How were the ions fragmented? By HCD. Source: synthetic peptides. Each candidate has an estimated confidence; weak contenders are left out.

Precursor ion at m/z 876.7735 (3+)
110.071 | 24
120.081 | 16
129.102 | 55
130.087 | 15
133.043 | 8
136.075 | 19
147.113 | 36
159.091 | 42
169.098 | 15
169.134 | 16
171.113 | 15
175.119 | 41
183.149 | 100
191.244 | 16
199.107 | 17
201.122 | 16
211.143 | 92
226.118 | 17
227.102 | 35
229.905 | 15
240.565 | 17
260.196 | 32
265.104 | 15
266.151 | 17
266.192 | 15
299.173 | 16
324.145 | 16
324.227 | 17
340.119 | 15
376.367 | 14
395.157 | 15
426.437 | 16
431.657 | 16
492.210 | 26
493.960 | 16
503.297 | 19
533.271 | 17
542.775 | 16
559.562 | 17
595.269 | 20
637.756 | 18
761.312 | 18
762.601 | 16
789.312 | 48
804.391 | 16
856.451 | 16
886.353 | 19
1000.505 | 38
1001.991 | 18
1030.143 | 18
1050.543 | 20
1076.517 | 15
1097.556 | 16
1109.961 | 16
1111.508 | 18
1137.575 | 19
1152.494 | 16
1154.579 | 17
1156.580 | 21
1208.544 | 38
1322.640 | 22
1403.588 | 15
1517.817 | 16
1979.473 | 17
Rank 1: LPLPSC(cam)C(cam)RQPPPAGPPVEGDGWLK (prob. 0.90)
Modifications: carbamidomethylation on C6 and carbamidomethylation on C7
Monoisotopic mass: 2627.2988 Da
Explained intensity: 42%
Measured neutral mass: 2627.299 Da
Stretches of unproven order: L1-P2, P4-A13, P16-V17, E18-D20, G21-W22
Annotated peaks:
110.071 | 24 (none)
120.081 | 16 (none)
129.102 | 55 (y1-18)
130.087 | 15 (y1-17)
133.043 | 8 (imm C(cam))
136.075 | 19 (none)
147.113 | 36 (y1)
159.091 | 42 (imm W)
169.098 | 15 (none)
169.134 | 16 (none)
171.113 | 15 (none)
175.119 | 41 (none)
183.149 | 100 (a2)
191.244 | 16 (none)
199.107 | 17 (none)
201.122 | 16 (none)
211.143 | 92 (b2)
226.118 | 17 (int(PAG))
227.102 | 35 (none)
229.905 | 15 (none)
240.565 | 17 (none)
260.196 | 32 (y2)
265.104 | 15 (none)
266.151 | 17 (int(PPA))
266.192 | 15 (none)
299.173 | 16 (none)
324.145 | 16 (none)
324.227 | 17 (b3)
340.119 | 15 (none)
376.367 | 14 (none)
395.157 | 15 (none)
426.437 | 16 (none)
431.657 | 16 (none)
492.210 | 26 (none)
493.960 | 16 (none)
503.297 | 19 (y4)
533.271 | 17 (none)
542.775 | 16 (none)
559.562 | 17 (none)
595.269 | 20 (int(PPVEGD))
637.756 | 18 (none)
761.312 | 18 (none)
762.601 | 16 (none)
789.312 | 48 (int(PSC(cam)C(cam)RQ))
804.391 | 16 (y7)
856.451 | 16 (none)
886.353 | 19 (none)
1000.505 | 38 (y9)
1001.991 | 18 (none)
1030.143 | 18 (none)
1050.543 | 20 (none)
1076.517 | 15 (none)
1097.556 | 16 (y10)
1109.961 | 16 (none)
1111.508 | 18 (none)
1137.575 | 19 (none)
1152.494 | 16 (none)
1154.579 | 17 (y11)
1156.580 | 21 (none)
1208.544 | 38 (none)
1322.640 | 22 (none)
1403.588 | 15 (none)
1517.817 | 16 (none)
1979.473 | 17 (none)